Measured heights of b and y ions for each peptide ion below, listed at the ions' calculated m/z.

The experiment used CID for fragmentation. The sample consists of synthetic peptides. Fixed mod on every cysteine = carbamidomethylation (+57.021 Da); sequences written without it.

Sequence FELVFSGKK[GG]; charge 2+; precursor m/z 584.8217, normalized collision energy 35
(261.156,6) "y1"
(277.118,37) "b2"
(389.251,3) "y2"
(390.202,41) "b3"
(446.272,23) "y3"
(489.271,25) "b4"
(511.287,1) "y8^2+"
(533.304,36) "y4"
(636.339,8) "b5"
(680.373,100) "y5"
(723.371,6) "b6"
(779.441,32) "y6"
(780.393,11) "b7"
(892.525,32) "y7"
(908.488,5) "b8"

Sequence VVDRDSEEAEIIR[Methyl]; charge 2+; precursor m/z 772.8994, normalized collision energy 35
(302.219,2) "y2"
(314.171,2) "b3"
(415.303,20) "y3"
(465.712,3) "b8^2+"
(470.272,5) "b4"
(480.753,1) "y8^2+"
(501.230,4) "b9^2+"
(538.267,2) "y9^2+"
(544.345,7) "y4"
(565.752,4) "b10^2+"
(585.299,25) "b5"
(615.382,32) "y5"
(616.318,100) "y10^2+"
(672.331,5) "b6"
(673.831,7) "y11^2+"
(678.836,3) "b12^2+"
(723.365,3) "y12^2+"
(744.425,35) "y6"
(801.374,20) "b7"
(873.468,6) "y7"
(930.416,25) "b8"
(960.500,35) "y8"
(1001.453,9) "b9"
(1075.527,18) "y9"
(1130.496,39) "b10"
(1243.580,21) "b11"
(1356.664,30) "b12"

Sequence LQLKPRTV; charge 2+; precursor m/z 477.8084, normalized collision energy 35
(242.150,70) "b2"
(355.234,19) "b3"
(357.237,8) "y6^2+"
(368.745,5) "b6^2+"
(375.235,2) "y3"
(419.269,8) "b7^2+"
(421.266,16) "y7^2+"
(472.288,71) "y4"
(600.383,43) "y5"
(713.467,100) "y6"

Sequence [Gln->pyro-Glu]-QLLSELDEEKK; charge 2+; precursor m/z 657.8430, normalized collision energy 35
(225.123,2) "b2"
(275.208,24) "y2"
(338.207,25) "b3"
(381.206,3) "y6^2+"
(404.250,10) "y3"
(425.239,17) "b4"
(445.727,8) "y7^2+"
(489.243,60) "y8^2+"
(533.293,43) "y4"
(545.785,43) "y9^2+"
(554.282,14) "b5"
(602.327,1) "y10^2+"
(648.320,61) "y5"
(667.366,13) "b6"
(761.404,100) "y6"
(782.393,6) "b7"
(890.447,50) "y7"
(911.436,7) "b8"
(977.479,60) "y8"
(1040.478,4) "b9"
(1090.563,3) "y9"

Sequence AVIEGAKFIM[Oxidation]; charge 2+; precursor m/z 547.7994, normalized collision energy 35
(166.053,8) "y1"
(171.113,5) "b2"
(279.137,5) "y2"
(284.197,11) "b3"
(413.239,18) "b4"
(426.206,5) "y3"
(462.747,100) "y8^2+"
(465.276,1) "b9^2+"
(470.261,4) "b5"
(512.281,2) "y9^2+"
(554.301,8) "y4"
(625.338,9) "y5"
(669.393,4) "b7"
(682.359,56) "y6"
(811.402,35) "y7"
(816.461,6) "b8"
(924.486,19) "y8"
(929.545,33) "b9"

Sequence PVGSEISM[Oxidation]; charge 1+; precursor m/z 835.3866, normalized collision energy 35
(253.085,5) "y2"
(254.150,4) "b3"
(341.182,9) "b4"
(366.169,5) "y3"
(470.225,53) "b5"
(495.212,2) "y4"
(582.244,4) "y5"
(583.309,100) "b6"
(639.265,17) "y6"
(670.341,55) "b7"
(738.334,5) "y7"

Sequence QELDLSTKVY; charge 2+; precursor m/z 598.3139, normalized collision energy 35
(182.081,20) "y1"
(258.108,5) "b2"
(281.150,17) "y2"
(299.166,2) "y5^2+"
(371.193,7) "b3"
(409.245,9) "y3"
(458.243,13) "b8^2+"
(469.763,3) "y8^2+"
(486.219,6) "b4"
(507.777,100) "b9^2+"
(510.292,10) "y4"
(686.336,2) "b6"
(710.408,14) "y6"
(787.383,5) "b7"
(825.435,13) "y7"
(915.478,30) "b8"
(938.519,15) "y8"
(1014.547,30) "b9"

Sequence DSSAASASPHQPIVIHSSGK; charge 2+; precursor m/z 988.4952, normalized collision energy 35
(291.166,2) "y3"
(361.135,2) "b4"
(378.198,7) "y4"
(432.173,3) "b5"
(515.257,19) "y5"
(590.242,3) "b7"
(601.836,3) "y11^2+"
(628.341,21) "y6"
(650.362,4) "y12^2+"
(677.274,5) "b8"
(693.878,3) "y13^2+"
(727.410,15) "y7"
(729.397,3) "y14^2+"
(772.913,15) "y15^2+"
(774.326,2) "b9"
(799.900,10) "b16^2+"
(808.431,11) "y16^2+"
(840.494,1) "y8"
(843.416,15) "b17^2+"
(886.932,14) "b18^2+"
(911.385,18) "b10"
(915.442,11) "b19^2+"
(930.982,52) "y19^2+"
(937.547,93) "y9"
(1039.444,61) "b11"
(1065.605,14) "y10"
(1136.497,2) "b12"
(1202.664,16) "y11"
(1249.581,13) "b13"
(1299.717,100) "y12"
(1348.649,30) "b14"
(1386.749,34) "y13"
(1457.786,12) "y14"
(1461.733,38) "b15"
(1544.818,10) "y15"
(1598.792,17) "b16"
(1615.855,3) "y16"
(1685.824,4) "b17"

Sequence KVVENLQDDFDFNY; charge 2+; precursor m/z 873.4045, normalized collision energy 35
(296.124,12) "y2"
(327.239,5) "b3"
(443.193,9) "y3"
(456.282,8) "b4"
(558.219,9) "y4"
(570.325,3) "b5"
(594.798,1) "b10^2+"
(652.312,5) "b11^2+"
(683.409,22) "b6"
(705.288,8) "y5"
(725.846,18) "b12^2+"
(782.868,100) "b13^2+"
(811.467,32) "b7"
(820.315,6) "y6"
(926.494,15) "b8"
(935.342,14) "y7"
(1041.521,15) "b9"
(1063.400,17) "y8"
(1176.484,6) "y9"
(1188.589,32) "b10"
(1290.527,7) "y10"
(1303.616,27) "b11"
(1419.570,8) "y11"
(1450.685,38) "b12"
(1518.638,3) "y12"

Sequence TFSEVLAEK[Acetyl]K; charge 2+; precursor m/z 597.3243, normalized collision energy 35
(249.123,21) "b2"
(315.695,2) "y5^2+"
(317.218,12) "y2"
(336.155,4) "b3"
(446.261,33) "y3"
(465.198,8) "b4"
(473.266,6) "y8^2+"
(517.298,57) "y4"
(546.800,3) "y9^2+"
(564.266,18) "b5"
(630.382,51) "y5"
(677.350,23) "b6"
(729.451,22) "y6"
(748.388,15) "b7"
(858.493,11) "y7"
(877.430,7) "b8"
(945.525,100) "y8"
(1047.536,14) "b9"